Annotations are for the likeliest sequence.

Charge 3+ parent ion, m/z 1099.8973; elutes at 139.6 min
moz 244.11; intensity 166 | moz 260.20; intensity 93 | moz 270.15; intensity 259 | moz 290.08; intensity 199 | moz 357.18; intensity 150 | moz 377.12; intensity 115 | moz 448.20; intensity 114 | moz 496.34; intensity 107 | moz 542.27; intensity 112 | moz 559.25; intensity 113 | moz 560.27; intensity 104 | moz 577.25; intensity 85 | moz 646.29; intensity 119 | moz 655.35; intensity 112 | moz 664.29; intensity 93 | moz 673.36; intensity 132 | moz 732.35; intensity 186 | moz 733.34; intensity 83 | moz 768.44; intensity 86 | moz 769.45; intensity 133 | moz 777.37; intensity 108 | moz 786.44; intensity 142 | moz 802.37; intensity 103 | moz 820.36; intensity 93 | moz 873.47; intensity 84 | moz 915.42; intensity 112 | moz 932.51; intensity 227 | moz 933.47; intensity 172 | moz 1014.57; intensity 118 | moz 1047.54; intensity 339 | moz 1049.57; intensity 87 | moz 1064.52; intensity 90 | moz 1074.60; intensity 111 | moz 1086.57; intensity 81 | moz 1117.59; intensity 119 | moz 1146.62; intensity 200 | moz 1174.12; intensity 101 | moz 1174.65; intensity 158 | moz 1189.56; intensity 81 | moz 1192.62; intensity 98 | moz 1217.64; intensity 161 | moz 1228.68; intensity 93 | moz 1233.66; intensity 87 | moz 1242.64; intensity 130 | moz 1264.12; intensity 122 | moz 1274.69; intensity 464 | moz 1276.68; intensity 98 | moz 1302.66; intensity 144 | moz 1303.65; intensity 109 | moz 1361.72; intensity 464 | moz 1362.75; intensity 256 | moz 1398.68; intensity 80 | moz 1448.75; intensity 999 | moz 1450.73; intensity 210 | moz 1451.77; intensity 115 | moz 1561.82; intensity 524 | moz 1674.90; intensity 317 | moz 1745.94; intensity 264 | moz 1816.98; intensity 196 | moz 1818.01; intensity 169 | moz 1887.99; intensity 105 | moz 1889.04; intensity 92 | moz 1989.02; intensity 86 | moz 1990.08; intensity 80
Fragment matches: y2+ (260.20), b3-H2O+ (270.15), y6+ (769.45), y16++ (873.47), y7+ (932.51), y8+ (1047.54), b10+ (1064.52), y22++ (1117.59), y9+ (1146.62), y23++ (1174.12), y10+ (1217.64), y11+ (1274.69), y12+ (1361.72), y13+ (1448.75), y14+ (1561.82), y15+ (1674.90), y16+ (1745.94), y17+ (1816.98), y18+ (1887.99), y19+ (1989.02)
Sequence: SSIC[Carbamidomethyl]ESSSLISSATAAALLSSGAVDYC[Carbamidomethyl]LHVLK
Estimated confidence: probable
Share of listed intensity explained: 50%
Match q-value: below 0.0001
Organism: Homo sapiens
Order not fixed by the main ion series: S1-L9, S11-A13, C27-V30, L31-K32

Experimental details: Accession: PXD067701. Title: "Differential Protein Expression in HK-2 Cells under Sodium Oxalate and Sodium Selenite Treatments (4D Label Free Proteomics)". organism=Homo sapiens. Experimental condition: strain: HK-2; material: cells. The enzyme used for digestion was trypsin. Instrument = Q Exactive; fragmentation = HCD.